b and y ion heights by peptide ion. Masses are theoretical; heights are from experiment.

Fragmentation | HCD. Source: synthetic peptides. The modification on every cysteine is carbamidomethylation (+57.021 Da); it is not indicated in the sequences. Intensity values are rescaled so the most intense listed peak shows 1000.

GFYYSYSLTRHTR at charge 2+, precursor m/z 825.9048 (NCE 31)
175.119=1000 <y1>
205.097=330 <b2>
276.167=246 <y2>
368.160=894 <b3>
392.233=49 <y6++>
413.226=578 <y3>
435.749=108 <y7++>
517.281=133 <y8++>
531.224=120 <b4>
560.797=222 <y9++>
569.327=43 <y4>
618.256=118 <b5>
642.328=274 <y10++>
670.374=94 <y5>
723.860=375 <y11++>
738.849=60 <b12++>
783.458=62 <y6>
797.394=359 <y12++>
868.351=46 <b7>
870.490=135 <y7>
1033.554=58 <y8>
1120.586=169 <y9>
1238.584=317 <b10>
1283.649=97 <y10>
1375.643=133 <b11>
1476.691=272 <b12>

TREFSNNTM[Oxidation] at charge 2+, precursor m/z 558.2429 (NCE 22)
166.053=1000 <y1>
258.156=65 <b2>
267.101=424 <y2>
381.144=91 <y3>
387.199=60 <b3>
425.196=51 <b7++>
475.720=320 <b8++>
495.187=58 <y4>
534.267=277 <b4>
582.219=136 <y5>
621.299=136 <b5>
729.287=26 <y6>
735.342=209 <b6>
849.385=493 <b7>
858.330=54 <y7>
950.433=955 <b8>

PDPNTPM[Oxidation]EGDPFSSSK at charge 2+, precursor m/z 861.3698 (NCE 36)
147.113=60 <y1>
213.087=207 <b2>
234.145=94 <y2>
310.140=38 <b3>
321.177=120 <y3>
408.209=195 <y4>
424.183=55 <b4>
525.230=70 <b5>
555.277=48 <y5>
599.258=165 <y11++>
622.283=7 <b6>
649.782=28 <y12++>
652.330=1000 <y6>
755.330=54 <y14++>
767.357=50 <y7>
824.378=135 <y8>
953.421=115 <y9>
1070.410=26 <b10>
1100.456=29 <y10>
1197.509=261 <y11>
1298.557=31 <y12>
1412.600=9 <y13>
1509.653=8 <y14>

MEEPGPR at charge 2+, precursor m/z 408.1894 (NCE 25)
175.119=72 <y1>
213.627=92 <y4++>
261.090=570 <b2>
329.193=62 <y3>
390.133=146 <b3>
426.246=1000 <y4>
555.289=528 <y5>
684.331=382 <y6>

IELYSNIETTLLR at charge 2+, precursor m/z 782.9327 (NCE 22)
175.119=136 <y1>
243.134=1000 <b2>
288.203=127 <y2>
356.218=742 <b3>
401.287=117 <y3>
480.280=2 <y8++>
502.335=127 <y4>
519.281=238 <b4>
523.796=17 <y9++>
603.382=253 <y5>
605.327=74 <y10++>
606.313=79 <b5>
661.869=648 <y11++>
720.356=109 <b6>
726.391=115 <y12++>
732.425=730 <y6>
833.440=188 <b7>
845.509=233 <y7>
959.552=308 <y8>
962.483=50 <b8>
1046.584=850 <y9>
1063.531=22 <b9>
1164.578=19 <b10>
1209.647=586 <y10>
1277.662=19 <b11>
1322.731=346 <y11>
1390.746=24 <b12>
1451.774=26 <y12>

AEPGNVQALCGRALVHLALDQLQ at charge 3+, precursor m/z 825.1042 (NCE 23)
147.076=687 <y1>
201.087=456 <b2>
260.160=319 <y2>
388.219=69 <y3>
503.246=29 <y4>
568.273=65 <b6>
616.330=57 <y5>
687.367=65 <y6>
853.972=43 <y15++>
889.491=49 <y16++>
893.973=44 <b17++>
937.510=68 <y8>
953.520=266 <y17++>
1003.054=80 <y18++>
1043.547=53 <b20++>
1060.076=123 <y19++>
1088.586=110 <y20++>
1107.576=166 <b21++>
1137.113=1000 <y21++>
1164.118=209 <b22++>

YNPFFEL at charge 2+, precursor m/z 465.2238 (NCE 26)
132.102=1000 <y1>
261.145=145 <y2>
278.114=260 <b2>
522.235=464 <b4>
669.303=289 <b5>
798.346=277 <b6>

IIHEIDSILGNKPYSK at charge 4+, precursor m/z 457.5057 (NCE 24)
147.113=26 <y1>
227.175=26 <b2>
234.145=24 <y2>
247.634=6 <y4++>
302.840=89 <y8+++>
311.682=8 <y5++>
340.534=13 <y9+++>
361.198=80 <b6++>
364.234=25 <b3>
368.703=27 <y6++>
397.208=497 <y3>
397.214=497 <y7++>
404.714=55 <b7++>
445.254=15 <b12+++>
453.756=1000 <y8++>
461.256=9 <b8++>
493.277=56 <b4>
494.261=114 <y4>
510.298=67 <y9++>
534.282=58 <y14+++>
553.814=102 <y10++>
571.977=88 <y15+++>
606.361=44 <b5>
611.327=68 <y11++>
622.356=20 <y5>
721.388=54 <b6>
732.391=13 <y13++>
736.399=18 <y6>
793.420=63 <y7>
808.420=221 <b7>
906.504=19 <y8>
921.504=38 <b8>

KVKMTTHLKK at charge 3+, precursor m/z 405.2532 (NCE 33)
147.113=890 <y1>
228.171=388 <b2>
263.179=220 <y4++>
275.208=602 <y2>
388.292=437 <y3>
493.794=514 <y8++>
525.351=480 <y4>
543.329=538 <y9++>
689.401=212 <b6>
727.446=737 <y6>
858.487=1000 <y7>

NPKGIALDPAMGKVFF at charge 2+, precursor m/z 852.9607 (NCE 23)
166.086=132 <y1>
340.198=142 <b3>
510.303=106 <b5>
597.340=58 <y5>
647.353=173 <b13++>
694.425=123 <b7>
696.887=1000 <b14++>
747.413=540 <y14++>
770.421=821 <b15++>
795.939=156 <y15++>
809.452=642 <b8>
896.470=616 <y8>
977.541=84 <b10>
1011.497=124 <y9>
1195.618=131 <y11>
1365.724=111 <y13>

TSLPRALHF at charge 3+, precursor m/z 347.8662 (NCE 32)
166.086=296 <y1>
189.087=111 <b2>
303.145=315 <y2>
322.187=60 <y5++>
370.714=342 <y6++>
427.256=96 <y7++>
470.772=80 <y8++>
487.266=53 <y4>
626.362=76 <b6>
643.367=58 <y5>
740.420=1000 <y6>

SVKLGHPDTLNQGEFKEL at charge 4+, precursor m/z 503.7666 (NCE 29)
132.102=1000 <y1>
187.108=254 <b2>
268.658=58 <y4++>
312.503=81 <b9+++>
388.212=130 <b11+++>
389.239=334 <y3>
417.727=162 <b8++>
449.905=87 <b13+++>
468.251=726 <b9++>
524.793=518 <b10++>
536.308=637 <y4>
581.814=848 <b11++>
609.320=139 <y16+++>
622.367=386 <b6>
665.350=241 <y5>
674.354=98 <b13++>
722.372=345 <y6>

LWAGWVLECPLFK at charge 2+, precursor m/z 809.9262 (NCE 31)
147.113=201 <y1>
294.181=145 <y2>
300.171=1000 <b2>
371.208=161 <b3>
428.229=227 <b4>
504.318=629 <y4>
614.309=131 <b5>
664.349=450 <y5>
713.377=110 <b6>
793.391=371 <y6>
906.475=936 <y7>
1005.544=806 <y8>
1191.623=214 <y9>
1248.645=514 <y10>
1319.682=796 <y11>